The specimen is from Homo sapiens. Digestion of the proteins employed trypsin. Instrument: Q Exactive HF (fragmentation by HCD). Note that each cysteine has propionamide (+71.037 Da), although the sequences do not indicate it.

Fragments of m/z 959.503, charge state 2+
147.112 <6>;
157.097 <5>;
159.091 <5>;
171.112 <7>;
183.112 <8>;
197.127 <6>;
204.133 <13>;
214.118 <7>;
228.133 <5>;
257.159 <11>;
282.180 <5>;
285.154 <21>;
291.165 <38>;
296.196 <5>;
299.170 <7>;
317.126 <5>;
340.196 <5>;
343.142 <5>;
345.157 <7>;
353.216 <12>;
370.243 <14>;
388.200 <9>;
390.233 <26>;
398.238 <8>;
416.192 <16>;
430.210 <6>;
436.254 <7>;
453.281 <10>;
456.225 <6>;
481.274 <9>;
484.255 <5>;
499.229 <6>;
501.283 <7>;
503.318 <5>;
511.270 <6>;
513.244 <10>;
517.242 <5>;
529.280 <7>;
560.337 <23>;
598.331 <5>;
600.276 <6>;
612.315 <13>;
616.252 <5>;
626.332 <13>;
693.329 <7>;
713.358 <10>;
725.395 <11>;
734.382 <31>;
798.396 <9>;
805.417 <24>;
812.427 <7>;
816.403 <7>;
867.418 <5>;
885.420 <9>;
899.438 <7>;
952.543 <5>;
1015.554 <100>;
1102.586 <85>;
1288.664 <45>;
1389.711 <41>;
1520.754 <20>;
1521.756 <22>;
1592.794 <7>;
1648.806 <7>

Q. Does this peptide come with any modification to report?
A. The answer is no.

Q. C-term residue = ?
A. The residue is lysine (K).

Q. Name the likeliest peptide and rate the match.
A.
* IGVGAMTWSPLACGIVSGK | secure

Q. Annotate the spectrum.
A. 147.112 [y(1)], 204.133 [y(2)], 291.165 [y(3)], 390.233 [y(4)], 503.318 [y(5)], 560.337 [y(6)], 734.382 [y(7)], 805.417 [y(8)], 1015.554 [y(10)], 1102.586 [y(11)], 1288.664 [y(12)], 1389.711 [y(13)], 1520.754 [y(14)], 1648.806 [y(16)], 171.112 [b(2)], 398.238 [b(5)], 529.280 [b(6)], 816.403 [b(8)], 511.270 [b(6)-H2O], 612.315 [b(7)-H2O], 798.396 [b(8)-H2O], 885.420 [b(9)-H2O], 370.243 [a(5)], 501.283 [a(6)], 157.097 [int GV], 214.118 [int GVG], 228.133 [int VGA], 282.180 [int PLA], 285.154 [int GVGA], 345.157 [int CGI], 416.192 [int LACG], 456.225 [int PLAC], 484.255 [int WSPL], 513.244 [int PLACG], 626.332 [int PLACGI], 159.091 [imm. W], 1521.756 [y(14) iso1]

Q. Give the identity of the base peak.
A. m/z 1015.554 is labelled y(10), which refers to the last 10 residues (PLACGIVSGK), charge 1+.

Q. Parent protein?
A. Voltage-gated potassium channel subunit beta-2 (KCNAB2, Q13303), residues 236 to 254.

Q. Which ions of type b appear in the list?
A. b2, b5, b6 and b8.

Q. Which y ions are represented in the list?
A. y1, y2, y3, y4, y5, y6, y7, y8, y10, y11, y12, y13, y14 and y16.